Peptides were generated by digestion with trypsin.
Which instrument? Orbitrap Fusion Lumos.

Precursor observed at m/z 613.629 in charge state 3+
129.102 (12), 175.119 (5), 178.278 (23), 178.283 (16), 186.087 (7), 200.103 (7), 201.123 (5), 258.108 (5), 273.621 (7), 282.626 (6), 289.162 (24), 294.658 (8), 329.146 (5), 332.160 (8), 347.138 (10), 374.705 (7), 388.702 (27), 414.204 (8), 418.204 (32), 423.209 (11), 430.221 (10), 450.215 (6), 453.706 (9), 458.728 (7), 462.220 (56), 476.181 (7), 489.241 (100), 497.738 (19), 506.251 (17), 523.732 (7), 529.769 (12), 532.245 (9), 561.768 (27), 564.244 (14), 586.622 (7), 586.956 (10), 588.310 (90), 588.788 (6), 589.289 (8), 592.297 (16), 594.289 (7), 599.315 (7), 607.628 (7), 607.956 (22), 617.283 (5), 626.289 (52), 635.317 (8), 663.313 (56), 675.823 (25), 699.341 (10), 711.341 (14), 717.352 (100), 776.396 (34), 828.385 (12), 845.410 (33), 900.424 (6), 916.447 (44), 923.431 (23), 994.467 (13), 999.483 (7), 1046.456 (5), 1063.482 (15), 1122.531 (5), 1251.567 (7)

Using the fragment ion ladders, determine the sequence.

Precursor neutral mass is 1837.865 Da (m/z 613.629, charge state 3+).

The y ions, taken from the C-terminus, build up from water plus a proton (19.018):
y1 175.119: +156.101 = R
y2 289.162: +114.043 = N
y3 418.204: +129.042 = E
y4 489.241: +71.037 = A
y5 588.310: +99.069 = V
y6 717.352: +129.042 = E
y7 845.410: +128.058 = Q
y8 916.447: +71.037 = A
y9 1063.482: +147.035 = M(+15.99)
The whole peptide (MH+) lies 775.39 above the last y ion, matching a gap that this step does not resolve

From the N-terminus, the b series, with one proton (1.007) as its origin:
b? 564.244: +563.237 = a gap that this step does not resolve
b? 663.313: +99.069 = V
b? 776.396: +113.083 = L/I
b? 923.431: +147.035 = M(+15.99)
b? 994.467: +71.036 = A
b? 1122.531: +128.064 = Q
b? 1251.567: +129.036 = E

Result: [563.237]VLM[Oxidation]AQEVAENR, incomplete where a mass is shown. Each L may be isoleucine.

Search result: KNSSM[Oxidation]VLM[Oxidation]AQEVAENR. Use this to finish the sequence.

563.237 Da is KNSSM[Oxidation], whose residues add up to 563.237.
Calculated mass 1837.866 Da; observed 1837.865 Da.

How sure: very strong, 99%
Assignments: y_1 at 175.119; b_4-18^2 at 200.103; int QE at 258.108; b_5-18^2 at 273.621; b_5^2 at 282.626; y_2 at 289.162; y_5^2 at 294.658; int AQE at 329.146; b_6^2 at 332.160; int M[Oxidation]AQ at 347.138; b_7^2 at 388.702; y_7-18^2 at 414.204; y_3 at 418.204; y_7^2 at 423.209; y_8-17^2 at 450.215; b_8-17^2 at 453.706; y_8^2 at 458.728; b_8^2 at 462.220; int M[Oxidation]AQE at 476.181; y_4 at 489.241; b_9^2 at 497.738; y_9-17^2 at 523.732; y_9^2 at 532.245; b_10^2 at 561.768; b_5 at 564.244; y_5 at 588.310; y_10^2 at 588.788; y_10^2 iso1 at 589.289; p-64^3 at 592.297; b_6-64 at 599.315; p-18^3 at 607.628; p-17^3 at 607.956; b_11-18^2 at 617.283; b_11^2 at 626.289; a_6 at 635.317; b_6 at 663.313; b_12^2 at 675.823; y_6-18 at 699.341; b_13^2 at 711.341; y_6 at 717.352; b_7 at 776.396; y_7-17 at 828.385; y_7 at 845.410; y_8 at 916.447; b_8 at 923.431; b_9 at 994.467; y_9-64 at 999.483; y_9-17 at 1046.456; y_9 at 1063.482; b_10 at 1122.531; b_11 at 1251.567